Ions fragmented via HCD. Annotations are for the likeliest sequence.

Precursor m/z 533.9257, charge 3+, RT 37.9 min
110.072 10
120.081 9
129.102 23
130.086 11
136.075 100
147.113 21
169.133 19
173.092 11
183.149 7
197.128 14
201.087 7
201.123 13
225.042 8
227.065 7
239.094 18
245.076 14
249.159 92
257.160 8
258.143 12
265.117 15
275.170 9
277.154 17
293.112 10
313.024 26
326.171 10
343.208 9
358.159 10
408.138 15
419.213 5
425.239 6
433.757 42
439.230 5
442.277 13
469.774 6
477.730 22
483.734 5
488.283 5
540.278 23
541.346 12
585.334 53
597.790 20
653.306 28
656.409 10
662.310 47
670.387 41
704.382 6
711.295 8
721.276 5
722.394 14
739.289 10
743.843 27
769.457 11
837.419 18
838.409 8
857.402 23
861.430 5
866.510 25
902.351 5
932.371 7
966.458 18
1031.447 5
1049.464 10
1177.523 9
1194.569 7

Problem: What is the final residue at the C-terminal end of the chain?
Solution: Residue: lysine (K).

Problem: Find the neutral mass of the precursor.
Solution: 1598.755 Da, calculated as (m/z − 1.00728) × 3.

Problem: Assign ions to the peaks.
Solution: 147.11 y1 | 275.17 y2 | 488.28 y4 | 585.33 y5 | 722.39 y6 | 837.42 y7 | 419.21 y7++ | 966.46 y8 | 483.73 y8++ | 540.28 y9++ | 1194.57 y10 | 597.79 y10++ | 662.31 y11++ | 743.84 y12++ | 277.15 b2 | 129.10 y1-H2O | 130.09 y1-NH3 | 257.16 y2-H2O | 258.14 y2-NH3 | 653.31 y11-H2O++ | 249.16 a2 | 227.07 int(ED-H2O) | 245.08 int(ED) | 265.12 int(YE-CO) | 293.11 int(YE) | 358.16 int(EDL) | 408.14 int(YED) | 439.23 int(PNVQ) | 110.07 imm. H | 136.08 imm. Y

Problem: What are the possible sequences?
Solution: LYEDLEDHPNVQK
Match confidence: high, 99%
Close rivals: n/a

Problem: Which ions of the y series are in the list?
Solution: y1, y2, y4, y5, y6, y7, y8, y9, y10, y11 and y12.

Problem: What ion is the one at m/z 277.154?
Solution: Ion: b2. m/z: 277.154. Corresponds to the first 2 residues (LY), charge 1+.

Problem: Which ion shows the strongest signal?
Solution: m/z 136.075 represents imm. Y, namely the immonium ion of tyrosine.

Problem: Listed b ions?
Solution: b2.